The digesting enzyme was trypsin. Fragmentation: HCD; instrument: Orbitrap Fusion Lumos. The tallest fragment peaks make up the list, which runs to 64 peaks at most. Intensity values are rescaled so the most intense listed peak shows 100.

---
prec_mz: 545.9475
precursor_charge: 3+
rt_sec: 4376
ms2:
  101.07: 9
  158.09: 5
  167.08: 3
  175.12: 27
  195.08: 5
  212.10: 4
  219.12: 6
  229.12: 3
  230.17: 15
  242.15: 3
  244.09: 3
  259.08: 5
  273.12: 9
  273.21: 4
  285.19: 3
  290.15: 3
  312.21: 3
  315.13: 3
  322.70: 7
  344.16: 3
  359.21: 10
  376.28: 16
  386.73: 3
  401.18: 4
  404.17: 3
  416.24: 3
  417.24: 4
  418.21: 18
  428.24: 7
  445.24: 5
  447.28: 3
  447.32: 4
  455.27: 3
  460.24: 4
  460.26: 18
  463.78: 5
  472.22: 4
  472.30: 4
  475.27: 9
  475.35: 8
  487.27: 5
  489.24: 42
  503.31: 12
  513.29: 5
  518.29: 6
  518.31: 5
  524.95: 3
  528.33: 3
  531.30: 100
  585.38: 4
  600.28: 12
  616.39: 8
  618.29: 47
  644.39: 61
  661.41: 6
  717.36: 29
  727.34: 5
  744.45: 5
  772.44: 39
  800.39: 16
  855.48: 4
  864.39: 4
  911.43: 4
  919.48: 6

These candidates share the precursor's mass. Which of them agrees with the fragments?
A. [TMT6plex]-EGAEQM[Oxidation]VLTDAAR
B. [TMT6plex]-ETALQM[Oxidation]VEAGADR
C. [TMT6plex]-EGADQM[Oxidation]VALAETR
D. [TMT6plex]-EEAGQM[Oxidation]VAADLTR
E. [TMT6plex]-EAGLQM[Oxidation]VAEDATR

Option B.

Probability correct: 0.99
Ion assignments:
y1	175.12
y2	290.15
y4	418.21
y5	489.24
y6	618.29
y7	717.36
y8	864.39
b1	359.21
b2	460.26
b3	531.30
b4	644.39
b5	772.44
b6	919.48
y1-NH3	158.09
y2-NH3	273.12
y3-NH3	344.16
y4-NH3	401.18
y5-NH3	472.22
y6-H2O	600.28
y8-CH4SO	800.39
b3-H2O	513.29
b6-CH4SO	855.48
a3	503.31
a4	616.39
a5	744.45
int(VE)	229.12
int(LQ)	242.15
int(GAD)	244.09
int(AGAD)	315.13
immonium Q	101.07
whole tag	230.17